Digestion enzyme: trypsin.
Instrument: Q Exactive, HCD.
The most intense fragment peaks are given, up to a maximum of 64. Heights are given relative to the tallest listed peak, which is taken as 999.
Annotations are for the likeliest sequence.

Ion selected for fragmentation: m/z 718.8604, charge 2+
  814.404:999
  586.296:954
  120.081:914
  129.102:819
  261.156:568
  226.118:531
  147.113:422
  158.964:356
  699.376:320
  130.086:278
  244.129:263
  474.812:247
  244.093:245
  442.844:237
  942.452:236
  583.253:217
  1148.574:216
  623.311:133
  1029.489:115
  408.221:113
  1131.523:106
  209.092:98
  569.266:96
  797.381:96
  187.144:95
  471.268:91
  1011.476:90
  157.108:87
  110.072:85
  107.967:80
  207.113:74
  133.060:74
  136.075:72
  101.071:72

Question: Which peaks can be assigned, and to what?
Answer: immonium Q 101.07, immonium F 120.08, y1-H2O 129.10, y1-NH3 130.09, y1 147.11, DQ internal 244.09, y2-NH3 244.13, y2 261.16, y3 408.22, b4 471.27, b5-NH3 569.27, b5 586.30, y5 623.31, b6 699.38, b7-NH3 797.38, b7 814.40, b8 942.45, b9-H2O 1011.48, b9 1029.49, y10-H2O 1148.57

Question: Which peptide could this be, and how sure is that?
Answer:
#1 RNLSDIDQSFNK | firm